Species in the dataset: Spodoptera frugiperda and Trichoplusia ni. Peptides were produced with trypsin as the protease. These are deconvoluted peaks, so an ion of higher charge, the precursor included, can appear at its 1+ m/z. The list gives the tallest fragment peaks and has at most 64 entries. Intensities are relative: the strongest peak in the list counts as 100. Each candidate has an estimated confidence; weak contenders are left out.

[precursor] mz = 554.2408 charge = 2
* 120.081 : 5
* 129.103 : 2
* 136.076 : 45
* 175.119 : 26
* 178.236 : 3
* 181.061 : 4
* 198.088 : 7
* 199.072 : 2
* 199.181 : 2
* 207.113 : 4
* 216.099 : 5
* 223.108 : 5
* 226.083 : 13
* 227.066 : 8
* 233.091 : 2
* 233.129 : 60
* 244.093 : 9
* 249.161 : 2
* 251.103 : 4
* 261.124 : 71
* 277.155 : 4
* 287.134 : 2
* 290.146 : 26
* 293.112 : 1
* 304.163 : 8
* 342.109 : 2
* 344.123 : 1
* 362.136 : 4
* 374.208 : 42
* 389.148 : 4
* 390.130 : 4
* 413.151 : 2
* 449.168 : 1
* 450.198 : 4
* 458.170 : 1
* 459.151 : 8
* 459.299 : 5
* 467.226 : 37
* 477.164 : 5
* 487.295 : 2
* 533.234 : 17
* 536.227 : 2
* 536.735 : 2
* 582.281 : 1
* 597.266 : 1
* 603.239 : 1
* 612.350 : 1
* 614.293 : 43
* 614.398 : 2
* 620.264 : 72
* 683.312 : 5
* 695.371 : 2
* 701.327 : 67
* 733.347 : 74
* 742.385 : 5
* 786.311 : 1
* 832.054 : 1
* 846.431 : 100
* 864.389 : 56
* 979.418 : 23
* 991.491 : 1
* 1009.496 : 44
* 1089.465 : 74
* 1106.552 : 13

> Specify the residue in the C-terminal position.
Arginine (R)

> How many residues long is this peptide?
The peptide is 8 residues long.

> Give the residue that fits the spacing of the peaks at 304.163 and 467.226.
Delta = 163.063; match: tyrosine (Y) (residue mass 163.063).

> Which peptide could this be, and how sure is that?
- QDYSFYER: near certain

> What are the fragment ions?
701.327  y5
864.389  y6
136.076  Imm-Y
614.293  y4
467.226  y3
175.119  y1
979.418  y7
226.083  b2-H2O
244.093  b2
304.163  y2
227.066  b2-NH3
477.164  b4-NH3
120.081  Imm-F
216.099  a2
683.312  y5-H2O
450.198  y3-NH3
389.148  b3-H2O
390.130  b3-NH3
287.134  y2-NH3
597.266  y4-NH3
786.311  b6-H2O